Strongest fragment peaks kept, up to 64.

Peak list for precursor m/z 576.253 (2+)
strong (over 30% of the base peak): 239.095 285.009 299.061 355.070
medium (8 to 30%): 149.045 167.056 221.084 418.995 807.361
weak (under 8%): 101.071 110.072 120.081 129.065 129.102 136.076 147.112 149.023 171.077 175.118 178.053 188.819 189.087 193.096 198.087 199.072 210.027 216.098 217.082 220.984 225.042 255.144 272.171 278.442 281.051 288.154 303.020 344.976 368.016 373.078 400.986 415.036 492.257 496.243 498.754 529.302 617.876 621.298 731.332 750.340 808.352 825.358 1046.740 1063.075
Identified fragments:
175.118: y(1) +R
272.171: y(2) +P
492.257: y(4) +GY
621.298: y(5) +E
750.340: y(6) +E
807.361: y(7) +G
129.065: b(2) +GA
216.098: b(3) +S
255.144: y(2)-NH3
198.087: b(3)-H2O
101.071: a(2)
136.076: immonium Y
Peptide call: GASEGEEGYPR
Certainty: 0.90
Calculated monoisotopic mass: 1150.4891 Da | Matched intensity: 14% | Bonds covered: 8 of 10

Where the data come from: The protease used was trypsin. Data were collected on Orbitrap Fusion. Fragment peaks have been charge-reduced to 1+ wherever their charge could be determined.